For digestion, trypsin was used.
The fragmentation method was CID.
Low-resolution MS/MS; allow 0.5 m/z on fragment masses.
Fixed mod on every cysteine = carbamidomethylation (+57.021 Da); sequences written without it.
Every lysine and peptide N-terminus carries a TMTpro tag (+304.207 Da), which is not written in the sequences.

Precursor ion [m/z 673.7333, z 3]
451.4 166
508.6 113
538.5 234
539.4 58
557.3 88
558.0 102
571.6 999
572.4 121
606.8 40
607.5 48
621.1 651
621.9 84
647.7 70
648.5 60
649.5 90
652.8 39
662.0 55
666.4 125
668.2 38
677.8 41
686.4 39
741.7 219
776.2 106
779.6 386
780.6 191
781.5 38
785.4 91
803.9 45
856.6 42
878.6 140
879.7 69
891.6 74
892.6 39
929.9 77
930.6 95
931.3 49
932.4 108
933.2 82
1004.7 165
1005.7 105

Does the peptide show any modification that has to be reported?
No reportable modification.

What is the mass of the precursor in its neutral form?
It is 2018.178 Da, since (m/z − 1.00728) × 3 gives that value.

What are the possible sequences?
1) ELESQLHVLQSK, 99%

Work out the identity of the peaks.
571.6 → b7^2+
621.1 → b8^2+
779.6 → y4
538.5 → y2
741.7 → b10^2+
780.6 → y4 M+1
451.4 → y1
1004.7 → b6
878.6 → y5
666.4 → y3
508.6 → y6^2+
776.2 → b11-H2O^2+
1005.7 → b6 M+1
649.5 → y3-NH3
891.6 → b5
879.7 → y5 M+1
539.4 → y2 M+1
892.6 → b5 M+1

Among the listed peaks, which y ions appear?
y1, y2, y3, y4, y5 and y6.

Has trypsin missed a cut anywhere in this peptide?
No, none.

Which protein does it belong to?
TRAF3-interacting JNK-activating modulator (TRAF3IP3, Q9Y228), residues 338 to 349.

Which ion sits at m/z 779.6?
Peak m/z 779.6 -> y4: the last 4 residues (LQSK), charge 1+.